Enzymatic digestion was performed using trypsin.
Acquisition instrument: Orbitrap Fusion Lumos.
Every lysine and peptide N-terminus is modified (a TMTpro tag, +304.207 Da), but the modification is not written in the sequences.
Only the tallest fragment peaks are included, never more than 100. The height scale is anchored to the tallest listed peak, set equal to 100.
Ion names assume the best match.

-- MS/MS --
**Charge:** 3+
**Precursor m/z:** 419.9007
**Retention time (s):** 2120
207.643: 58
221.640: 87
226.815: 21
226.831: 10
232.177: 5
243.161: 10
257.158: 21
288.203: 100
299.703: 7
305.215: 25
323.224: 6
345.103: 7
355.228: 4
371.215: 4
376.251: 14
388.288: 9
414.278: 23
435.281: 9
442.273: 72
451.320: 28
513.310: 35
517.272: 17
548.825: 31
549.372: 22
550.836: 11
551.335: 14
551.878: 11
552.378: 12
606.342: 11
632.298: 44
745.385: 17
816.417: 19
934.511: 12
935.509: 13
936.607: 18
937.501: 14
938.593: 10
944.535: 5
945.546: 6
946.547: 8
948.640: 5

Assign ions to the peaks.
y2 +IR (288.203) | y4 +ND (517.272) | y5 +D (632.298) | y6 +L (745.385) | y7 +A (816.417) | b1 +H (442.273) | b1 2+ (221.640) | b2 +A (513.310) | b2 2+ (257.158) | b4 2+ +LD (371.215) | a1 (414.278) | int. DND (345.103) | cleaved tag (305.215)

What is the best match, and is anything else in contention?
{"HALDNDIR": "99%"}